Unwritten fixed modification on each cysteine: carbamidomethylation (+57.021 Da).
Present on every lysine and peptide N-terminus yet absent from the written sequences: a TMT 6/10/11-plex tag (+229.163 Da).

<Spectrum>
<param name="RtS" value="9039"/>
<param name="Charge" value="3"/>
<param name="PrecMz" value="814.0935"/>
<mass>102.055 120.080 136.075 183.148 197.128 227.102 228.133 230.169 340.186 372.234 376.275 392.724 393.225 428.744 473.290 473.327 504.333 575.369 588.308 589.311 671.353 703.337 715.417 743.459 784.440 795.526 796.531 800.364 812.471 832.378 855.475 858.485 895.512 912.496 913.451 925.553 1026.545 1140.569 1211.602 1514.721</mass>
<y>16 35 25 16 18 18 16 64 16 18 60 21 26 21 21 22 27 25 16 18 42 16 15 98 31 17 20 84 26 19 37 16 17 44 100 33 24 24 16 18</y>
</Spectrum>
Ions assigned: 376.275 is y1 +K, 504.333 is y2 +Q, 575.369 is y3 +A, 743.459 is y5 +PA, 372.234 is y5++, 858.485 is y6 +D, 800.364 is b4, 913.451 is b5 +I, 1140.569 is b7 +IN, 1211.602 is b8 +A, 228.133 is internal IN, 102.055 is imm(E), 136.075 is imm(Y), 230.169 is tag ion
What it could be:
- YYDEIINALEEDPAAQK: 0.99
Mods: only the fixed ones
Formula: C104[13C]8H172N22[15N]2O36
Precursor error: +0.5 ppm
Bonds covered: 9 of 16
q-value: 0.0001
Protein match: Sema domain-containing protein (UBA7, A0ABI7ZKW7)
Protein's organism: Felis catus

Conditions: The biological material was derived from Felis catus. Conditions of this sample: material: kidney cortex. Proteins were cut into peptides with trypsin. Acquisition was done on Orbitrap Fusion Lumos.